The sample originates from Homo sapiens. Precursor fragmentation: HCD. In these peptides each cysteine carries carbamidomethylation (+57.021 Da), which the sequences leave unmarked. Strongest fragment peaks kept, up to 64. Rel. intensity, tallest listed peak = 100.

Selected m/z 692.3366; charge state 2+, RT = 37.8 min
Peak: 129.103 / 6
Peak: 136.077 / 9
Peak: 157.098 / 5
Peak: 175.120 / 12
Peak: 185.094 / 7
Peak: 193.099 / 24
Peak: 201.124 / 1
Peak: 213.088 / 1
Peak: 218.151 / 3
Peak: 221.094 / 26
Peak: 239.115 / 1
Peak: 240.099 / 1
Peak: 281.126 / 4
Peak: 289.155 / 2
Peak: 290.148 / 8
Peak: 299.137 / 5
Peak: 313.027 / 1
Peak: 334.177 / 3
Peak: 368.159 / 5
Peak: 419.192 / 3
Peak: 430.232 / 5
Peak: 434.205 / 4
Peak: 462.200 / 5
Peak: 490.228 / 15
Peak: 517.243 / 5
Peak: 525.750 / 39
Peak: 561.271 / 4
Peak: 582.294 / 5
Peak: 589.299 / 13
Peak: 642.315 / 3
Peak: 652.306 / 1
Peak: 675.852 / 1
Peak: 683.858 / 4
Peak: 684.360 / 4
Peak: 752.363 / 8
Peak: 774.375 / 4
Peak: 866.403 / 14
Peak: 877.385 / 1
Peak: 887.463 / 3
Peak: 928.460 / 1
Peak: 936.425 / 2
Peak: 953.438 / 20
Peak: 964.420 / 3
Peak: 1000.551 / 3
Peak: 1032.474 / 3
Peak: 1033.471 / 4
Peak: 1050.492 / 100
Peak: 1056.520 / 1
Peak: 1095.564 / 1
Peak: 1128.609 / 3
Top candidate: GYIPSNYVAEDR
Probability: 99%
Modified residues: none
Calculated mass: 1382.6466 Da
Explained intensity: 82%
Bonds covered: 10 of 11
Organism: Homo sapiens
Fragment matches:
y9	1050.492
y9^2	525.750
b2	221.094
a2	193.099
y8	953.438
y4	490.228
y7	866.403
y5	589.299
y1	175.120
imm(Y)	136.077
y2	290.148
y6	752.363
internal PS	185.094
internal PSNY	462.200
y10^2	582.294
internal PSN	299.137
internal PS-28	157.098
internal PSNYV	561.271
y9-17	1033.471
internal PSN-18	281.126
b3	334.177
y3	419.192
y9-18	1032.474